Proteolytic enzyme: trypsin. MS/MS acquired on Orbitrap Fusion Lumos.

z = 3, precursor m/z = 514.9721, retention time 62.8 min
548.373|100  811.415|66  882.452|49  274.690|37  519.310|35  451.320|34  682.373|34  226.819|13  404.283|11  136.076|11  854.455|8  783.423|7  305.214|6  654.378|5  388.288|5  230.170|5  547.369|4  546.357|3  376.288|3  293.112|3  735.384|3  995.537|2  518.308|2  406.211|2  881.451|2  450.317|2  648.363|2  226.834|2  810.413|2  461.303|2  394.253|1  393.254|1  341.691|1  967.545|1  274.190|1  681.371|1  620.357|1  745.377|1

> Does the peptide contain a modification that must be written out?
Yes. To report: a TMTpro tag on the N-terminus and a TMTpro tag on K8.

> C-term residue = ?
Lysine [K].

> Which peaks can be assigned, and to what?
451.320 y1; 548.373 y2; 274.690 y2^2; 404.283 b1; 519.310 b2; 682.373 b3; 811.415 b4; 882.452 b5; 995.537 b6; 376.288 a1; 654.378 a3; 783.423 a4; 854.455 a5; 967.545 a6; 293.112 YE internal; 136.076 imm. Y; 305.214 whole tag

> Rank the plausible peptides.
(+304.21)-VDYEAIPK(+304.21)
Est. probability: 99%

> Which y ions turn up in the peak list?
y1 and y2.

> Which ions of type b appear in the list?
b1, b2, b3, b4, b5 and b6.

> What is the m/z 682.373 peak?
mz=682.373; ion=b3; description=the first 3 residues (VDY), charge 1+

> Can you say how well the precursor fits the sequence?
Since the calculated m/z is 514.9723, the error works out to -0.4 ppm.